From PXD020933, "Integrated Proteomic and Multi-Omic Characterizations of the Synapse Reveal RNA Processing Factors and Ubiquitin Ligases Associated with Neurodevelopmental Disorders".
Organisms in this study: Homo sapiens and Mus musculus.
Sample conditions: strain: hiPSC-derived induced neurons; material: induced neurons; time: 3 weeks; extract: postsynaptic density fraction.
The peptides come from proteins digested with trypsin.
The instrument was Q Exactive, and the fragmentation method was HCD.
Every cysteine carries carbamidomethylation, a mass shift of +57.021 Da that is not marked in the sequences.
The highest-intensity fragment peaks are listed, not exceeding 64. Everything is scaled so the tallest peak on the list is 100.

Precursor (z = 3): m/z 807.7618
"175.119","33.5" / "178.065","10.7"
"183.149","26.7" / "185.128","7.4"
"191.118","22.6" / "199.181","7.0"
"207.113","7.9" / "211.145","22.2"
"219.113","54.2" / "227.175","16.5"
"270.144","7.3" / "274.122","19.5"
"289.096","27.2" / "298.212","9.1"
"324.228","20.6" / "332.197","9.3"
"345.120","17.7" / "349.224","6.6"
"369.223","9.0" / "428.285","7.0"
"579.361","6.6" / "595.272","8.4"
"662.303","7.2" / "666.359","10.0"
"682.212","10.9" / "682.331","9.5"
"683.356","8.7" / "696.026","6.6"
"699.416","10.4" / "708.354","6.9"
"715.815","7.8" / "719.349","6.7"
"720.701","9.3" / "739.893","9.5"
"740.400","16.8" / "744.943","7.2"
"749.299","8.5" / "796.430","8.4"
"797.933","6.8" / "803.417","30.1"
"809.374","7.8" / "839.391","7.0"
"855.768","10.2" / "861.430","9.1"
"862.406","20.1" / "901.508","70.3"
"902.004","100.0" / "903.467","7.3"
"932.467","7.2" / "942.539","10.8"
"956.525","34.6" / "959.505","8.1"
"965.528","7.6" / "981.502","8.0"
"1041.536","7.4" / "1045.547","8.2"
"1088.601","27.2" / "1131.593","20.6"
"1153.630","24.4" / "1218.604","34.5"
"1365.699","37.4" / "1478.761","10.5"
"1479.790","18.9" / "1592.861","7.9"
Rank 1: FALCQPLLLFSSLQHGYSLAR
Assignment confidence: 99%
Elemental formula: C112H173N29O29S
Calculated monoisotopic mass: 2420.2675 Da
Mass error: -1.6 ppm
Bonds covered: 11 of 20
Protein: TBC1 domain family member 24 (TBC1D24, Q9ULP9)
Species: Homo sapiens
Residues whose order the peaks leave open: F1-A2, P6-L7, F10-S11, S12-Q14, G16-A20
Labelled peaks:
175.12	y1
191.12	a2
219.11	b2
324.23	PLL internal
332.20	b3
666.36	y6
683.36	y12++
739.89	y13++
740.40	y13++ M+1
796.43	y14++
803.42	y7
901.51	y16++
902.00	y16++ M+1
956.53	y17-H2O++
965.53	y17++
1045.55	y18++
1131.59	y10
1365.70	y12
1478.76	y13